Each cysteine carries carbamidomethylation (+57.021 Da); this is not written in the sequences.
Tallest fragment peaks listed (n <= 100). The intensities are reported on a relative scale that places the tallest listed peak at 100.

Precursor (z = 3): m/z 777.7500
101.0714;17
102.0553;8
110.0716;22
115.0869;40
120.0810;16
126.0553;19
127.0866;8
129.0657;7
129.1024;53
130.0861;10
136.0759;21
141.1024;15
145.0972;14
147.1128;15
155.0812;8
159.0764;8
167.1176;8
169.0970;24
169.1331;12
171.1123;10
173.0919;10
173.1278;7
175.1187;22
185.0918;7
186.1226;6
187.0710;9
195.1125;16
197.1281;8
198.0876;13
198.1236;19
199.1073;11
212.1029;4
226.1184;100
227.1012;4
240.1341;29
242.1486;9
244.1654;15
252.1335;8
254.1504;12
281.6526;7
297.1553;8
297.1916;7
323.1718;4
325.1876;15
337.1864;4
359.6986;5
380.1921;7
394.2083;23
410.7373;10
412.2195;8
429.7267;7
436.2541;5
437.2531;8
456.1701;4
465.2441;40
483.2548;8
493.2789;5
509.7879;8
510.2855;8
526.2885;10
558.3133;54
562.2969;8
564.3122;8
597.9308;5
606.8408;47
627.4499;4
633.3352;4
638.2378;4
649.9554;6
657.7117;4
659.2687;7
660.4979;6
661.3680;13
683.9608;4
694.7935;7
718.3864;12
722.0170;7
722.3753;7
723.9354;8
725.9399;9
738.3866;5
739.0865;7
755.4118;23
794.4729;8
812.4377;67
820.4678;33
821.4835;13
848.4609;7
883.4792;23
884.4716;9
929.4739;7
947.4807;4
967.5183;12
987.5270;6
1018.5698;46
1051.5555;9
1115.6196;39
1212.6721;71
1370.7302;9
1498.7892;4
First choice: TAPQPAAPVGASAPPPTPPRPEPK, probability 0.90
Modifications: none
Formula: C105H167N29O31
Precursor mass error: -4.3 ppm
Intensity explained: 48%
Protein's organism: Homo sapiens
Observed mass: 2330.228 Da
Order not shown by the fragments: T1-A2, P3-Q4, P5-A6, A7-V9, G10-A11, S12-A13, P16-T17, P18-E22
Peak annotations:
147.1128  y1
244.1654  y2
820.4678  y7
410.7373  y7^2
1018.5698  y9
509.7879  y9^2
1115.6196  y10
558.3133  y10^2
1212.6721  y11
606.8408  y11^2
1370.7302  y13
1498.7892  y15
883.4792  y18^2
967.5183  y20^2
173.0919  b2
129.1024  y1-H2O
130.0861  y1-NH3
155.0812  b2-H2O
252.1335  b3-H2O
380.1921  b4-H2O
145.0972  a2
242.1486  a3
240.1341  internal-PAA
254.1504  internal-PVG
297.1553  internal-APQ
323.1718  internal-PQP
325.1876  internal-APVG
337.1864  internal-PAAP
394.2083  internal-APQP
412.2195  internal-PVGAS
436.2541  internal-PAAPV
465.2441  internal-PQPAA
483.2548  internal-PVGASA
493.2789  internal-PAAPVG
562.2969  internal-PQPAAP
101.0714  Q immonium
102.0553  E immonium
510.2855  y9^2+i

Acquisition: organism=Homo sapiens. Experimental condition: material: peripheral blood mononuclear cells; treatment: untreated control; extract: nuclear proteins; method: Q Exactive LC-MS/MS. Fragmentation was done with HCD.